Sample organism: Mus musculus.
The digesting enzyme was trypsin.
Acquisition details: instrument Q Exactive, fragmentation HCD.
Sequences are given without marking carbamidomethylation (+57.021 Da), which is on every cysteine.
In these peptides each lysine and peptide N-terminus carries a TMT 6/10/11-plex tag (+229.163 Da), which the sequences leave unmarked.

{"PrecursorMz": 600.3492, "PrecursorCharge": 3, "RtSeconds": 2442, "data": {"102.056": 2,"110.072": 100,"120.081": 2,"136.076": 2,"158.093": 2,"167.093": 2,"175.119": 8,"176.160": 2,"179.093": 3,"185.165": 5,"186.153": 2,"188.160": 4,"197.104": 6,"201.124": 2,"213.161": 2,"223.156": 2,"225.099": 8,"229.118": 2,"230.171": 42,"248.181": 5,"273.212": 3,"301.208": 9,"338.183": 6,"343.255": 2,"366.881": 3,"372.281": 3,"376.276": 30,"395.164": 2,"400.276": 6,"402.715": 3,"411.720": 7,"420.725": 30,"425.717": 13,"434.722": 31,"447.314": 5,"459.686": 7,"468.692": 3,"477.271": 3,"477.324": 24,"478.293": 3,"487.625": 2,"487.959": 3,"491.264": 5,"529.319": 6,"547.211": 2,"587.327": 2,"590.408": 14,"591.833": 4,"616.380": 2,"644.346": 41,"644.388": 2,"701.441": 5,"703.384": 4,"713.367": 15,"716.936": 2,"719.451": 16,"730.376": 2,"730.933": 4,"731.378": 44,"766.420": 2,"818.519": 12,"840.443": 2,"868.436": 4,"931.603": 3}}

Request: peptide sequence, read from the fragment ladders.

Given a precursor m/z of 600.3492 and a charge of 3+, the neutral mass equals 1798.026 Da.

The y ladder begins at 19.018 (water plus a proton) and is read from the C-terminus:
y1 376.276: +357.258 = K(+229.16)
y2 477.324: +101.048 = T
y3 590.408: +113.084 = L/I
y4 719.451: +129.043 = E
y5 818.519: +99.068 = V
y6 931.603: +113.084 = L/I
Interval from the last y ion to the full peptide (MH+): 867.43 = a gap that this step does not resolve

Start at 1.007 (a proton) and follow the b series from the N-terminus:
b1 301.208: +300.201 = A with the terminal +229.16
b2 400.276: +99.068 = V
b3 529.319: +129.043 = E
b4 644.346: +115.027 = D
b5 731.378: +87.032 = S
b6 868.436: +137.058 = H

The peptide in the match is AVEDSHLVELTK, at 1798.024 Da by calculation. The mass differences alone cannot distinguish L from I.

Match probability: 0.99
Peak assignments: E immonium at 102.056; H immonium at 110.072; internal LV-CO at 185.165; internal SH-CO at 197.104; internal VE-CO at 201.124; internal LV at 213.161; internal SH at 225.099; internal VE at 229.118; whole tag at 230.171; a1 at 273.212; b1 at 301.208; internal SHL at 338.183; a2 at 372.281; y1 at 376.276; b2 at 400.276; b6-H2O²⁺ at 425.717; b6²⁺ at 434.722; y2 at 477.324; b7²⁺ at 491.264; b3 at 529.319; y3 at 590.408; b4 at 644.346; y4-H2O at 701.441; b11-H2O²⁺ at 703.384; b5-H2O at 713.367; y4 at 719.451; b5 at 731.378; y5 at 818.519; a6 at 840.443; b6 at 868.436; y6 at 931.603